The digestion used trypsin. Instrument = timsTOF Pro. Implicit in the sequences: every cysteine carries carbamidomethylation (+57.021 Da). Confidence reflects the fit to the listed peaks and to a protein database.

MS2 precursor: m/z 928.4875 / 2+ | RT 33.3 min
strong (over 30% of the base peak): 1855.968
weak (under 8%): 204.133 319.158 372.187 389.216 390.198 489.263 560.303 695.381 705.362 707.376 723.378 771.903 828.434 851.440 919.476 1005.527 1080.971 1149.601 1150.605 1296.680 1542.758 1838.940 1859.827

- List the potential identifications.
  1. TVISANHQANLFAVAN(deam)GK (98%)

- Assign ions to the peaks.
  precursor (1855.97), y4 (390.20), y5 (489.26), y3 (319.16), y6 (560.30), precursor-H2O(2+) (919.48), y16(2+) (828.43), y15 (1542.76), b7 (723.38), y2 (204.13), y10 (1005.53), y7 (707.38), b8 (851.44), b12 (1296.68), b11 13C (1150.61), a7 (695.38), y4-H2O (372.19), b11 (1149.60), b7-H2O (705.36), internal-FAVA (389.22)

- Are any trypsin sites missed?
  Zero missed sites.

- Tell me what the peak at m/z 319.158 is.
  Ion y3 is the peak at m/z 319.158: the last 3 residues (NGK), charge 1+.